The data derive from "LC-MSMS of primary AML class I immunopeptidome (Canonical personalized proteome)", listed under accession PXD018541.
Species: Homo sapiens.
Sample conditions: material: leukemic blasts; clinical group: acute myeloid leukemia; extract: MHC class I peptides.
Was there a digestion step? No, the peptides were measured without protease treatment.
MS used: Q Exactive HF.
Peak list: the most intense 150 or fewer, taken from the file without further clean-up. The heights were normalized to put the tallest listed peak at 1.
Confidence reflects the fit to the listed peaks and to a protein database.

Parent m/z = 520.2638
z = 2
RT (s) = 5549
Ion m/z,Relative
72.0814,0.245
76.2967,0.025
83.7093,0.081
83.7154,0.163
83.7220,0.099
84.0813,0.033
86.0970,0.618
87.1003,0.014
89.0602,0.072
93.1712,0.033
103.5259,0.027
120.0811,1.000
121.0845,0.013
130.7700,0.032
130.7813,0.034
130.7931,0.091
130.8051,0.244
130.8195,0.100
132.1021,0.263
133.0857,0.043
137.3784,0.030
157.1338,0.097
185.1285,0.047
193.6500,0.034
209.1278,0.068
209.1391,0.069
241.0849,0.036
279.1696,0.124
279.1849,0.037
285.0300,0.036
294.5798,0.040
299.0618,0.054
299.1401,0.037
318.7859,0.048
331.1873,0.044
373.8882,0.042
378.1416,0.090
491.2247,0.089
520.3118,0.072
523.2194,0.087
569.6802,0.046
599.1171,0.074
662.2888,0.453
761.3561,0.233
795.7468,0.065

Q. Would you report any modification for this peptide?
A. Yes. Modification entry: cyclisation to pyroglutamate on the N-terminus.

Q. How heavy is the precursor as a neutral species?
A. That works out to 1038.513 Da: (m/z − 1.00728) × 2.

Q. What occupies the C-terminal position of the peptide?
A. Leucine or isoleucine [L/I].

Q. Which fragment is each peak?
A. 72.0814 immonium V; 86.0970 immonium L/I; 87.1003 immonium L/I 13C; 120.0811 immonium F; 121.0845 immonium F 13C; 132.1021 y1+; 279.1696 y2+; 378.1416 b3+; 491.2247 b4+; 662.2888 b6+; 761.3561 b7+

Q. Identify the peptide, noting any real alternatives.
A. (-17.03)-QHELGNVFL, 0.99

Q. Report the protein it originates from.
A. Phosphatidylinositol 3,4,5-trisphosphate-dependent Rac exchanger 1 protein (PREX1, Q8TCU6), residues 128 to 136.